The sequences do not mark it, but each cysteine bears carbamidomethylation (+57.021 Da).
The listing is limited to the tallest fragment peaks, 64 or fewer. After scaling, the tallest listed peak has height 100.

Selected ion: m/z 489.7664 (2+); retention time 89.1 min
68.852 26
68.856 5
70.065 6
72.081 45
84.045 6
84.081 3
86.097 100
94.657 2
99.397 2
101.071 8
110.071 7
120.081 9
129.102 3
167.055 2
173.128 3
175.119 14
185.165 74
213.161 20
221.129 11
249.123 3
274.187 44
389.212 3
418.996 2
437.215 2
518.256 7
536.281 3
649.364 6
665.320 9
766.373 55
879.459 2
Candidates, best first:
* VITFEDVR: near certain
Chemical formula: C44H71N11O14
Mass error: +0.1 ppm
Bond coverage: 7 of 7
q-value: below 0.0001
Species: Caenorhabditis elegans
Observed mass: 977.518 Da
Stretches of unproven order: none
Fragment matches: 72.081 (imm(V)), 84.045 (imm(E-H2O)), 86.097 (imm(L/I)), 120.081 (imm(F)), 175.119 (y1+), 185.165 (a2+), 213.161 (b2+), 221.129 (int TF-CO), 249.123 (int TF), 274.187 (y2+), 389.212 (y3+), 518.256 (y4+), 665.320 (y5+), 766.373 (y6+), 879.459 (y7+)

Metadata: The material is from Caenorhabditis elegans. The study asks how C. elegans encodes a learned salt concentration, and seeks neuronal targets of the kinase PKC-1. Neuron-specific proteins were biotinylated by pan-neuronal TurboID and enriched with streptavidin. Total and phosphopeptide profiles were then compared between pkc-1 loss-of-function mutants and worms expressing gain-of-function pkc-1 pan-neuronally, in triplicate. Sample conditions: material: whole animals, neuronal proteins labelled by TurboID; genotype: pan-neuronal pkc-1(A160E) gain of function; pan-neuronal TurboID; time: young adult; extract: streptavidin-enriched proteins, total peptides. Enzyme: trypsin. Instrument used: Q Exactive HF. Fragmentation used: HCD.